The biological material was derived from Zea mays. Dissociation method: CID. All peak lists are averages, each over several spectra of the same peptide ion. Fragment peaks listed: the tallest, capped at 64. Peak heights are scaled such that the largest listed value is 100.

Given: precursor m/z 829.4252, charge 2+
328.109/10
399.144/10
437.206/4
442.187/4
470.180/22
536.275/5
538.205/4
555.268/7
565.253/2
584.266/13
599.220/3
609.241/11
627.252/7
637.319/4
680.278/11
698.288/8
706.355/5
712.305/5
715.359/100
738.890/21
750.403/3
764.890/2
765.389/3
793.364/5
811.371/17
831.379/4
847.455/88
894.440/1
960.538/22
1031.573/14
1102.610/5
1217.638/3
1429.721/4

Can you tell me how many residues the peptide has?
A total of 15 residues.

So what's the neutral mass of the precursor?
1656.836 Da = 2 × (m/z − 1.00728).

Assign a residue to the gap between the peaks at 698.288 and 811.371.
The residue mass of leucine or isoleucine (L/I) is 113.084, which matches the gap of 113.083.

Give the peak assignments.
328.109 [internal PDD] | 399.144 [internal PDDA] | 437.206 [y3] | 470.180 [internal PDDAA] | 536.275 [y4] | 538.205 [b5-H2O] | 609.241 [b6-H2O] | 627.252 [b6] | 637.319 [y5] | 680.278 [b7-H2O] | 698.288 [b7] | 706.355 [y13-H2O++] | 715.359 [y13++] | 750.403 [y6] | 764.890 [y14++] | 765.389 [y14++ isotope] | 793.364 [b8-H2O] | 811.371 [b8] | 847.455 [y7] | 960.538 [y8] | 1031.573 [y9] | 1102.610 [y10] | 1217.638 [y11] | 1429.721 [y13]

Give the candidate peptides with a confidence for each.
1) EVPDDAALPLTVFDR (confidence 0.99)

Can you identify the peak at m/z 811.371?
Peak at m/z 811.371, assigned b8: the first 8 residues (EVPDDAAL), charge 1+.

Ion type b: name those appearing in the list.
b6, b7 and b8.

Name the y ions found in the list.
y3, y4, y5, y6, y7, y8, y9, y10, y11, y13 and y14.

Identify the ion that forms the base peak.
The peak at m/z 715.359 belongs to y13++, i.e. the last 13 residues (PDDAALPLTVFDR), charge 2+.